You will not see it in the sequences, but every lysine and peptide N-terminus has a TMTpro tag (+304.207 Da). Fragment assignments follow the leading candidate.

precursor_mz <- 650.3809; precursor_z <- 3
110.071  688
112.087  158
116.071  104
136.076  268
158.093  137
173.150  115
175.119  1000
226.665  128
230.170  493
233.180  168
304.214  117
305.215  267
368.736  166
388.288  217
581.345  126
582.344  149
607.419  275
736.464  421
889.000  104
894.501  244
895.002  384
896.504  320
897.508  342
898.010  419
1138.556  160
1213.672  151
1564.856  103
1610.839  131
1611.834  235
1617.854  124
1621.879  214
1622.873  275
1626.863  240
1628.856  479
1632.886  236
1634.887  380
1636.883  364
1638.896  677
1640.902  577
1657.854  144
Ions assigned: 175.119 y(1), 736.464 y(3), 607.419 y(2), 305.215 cleaved tag, 368.736 y(3)²⁺, 112.087 immonium R-NH3, 1213.672 b(5), 158.093 y(1)-NH3, 304.214 y(2)²⁺
First choice: TMKEDEKR (90%)
Mods: only the fixed ones | Calculated mass: 1948.1233 Da | Precursor mass error: -1.3 ppm | Matched intensity: 24% | Cleavages seen: 3 of 7 | Protein: Apoptosis-inducing factor 1, mitochondrial (AIFM1, O95831) | Species: Homo sapiens | Measured neutral mass: 1948.121 Da

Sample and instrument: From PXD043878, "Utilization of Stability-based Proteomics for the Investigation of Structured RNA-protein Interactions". The sample was obtained from Homo sapiens. Experimental condition: strain: LNCaP; material: nuclear lysate. The digest was prepared with trypsin. Spectra were acquired by HCD fragmentation; the instrument was Orbitrap Exploris 480.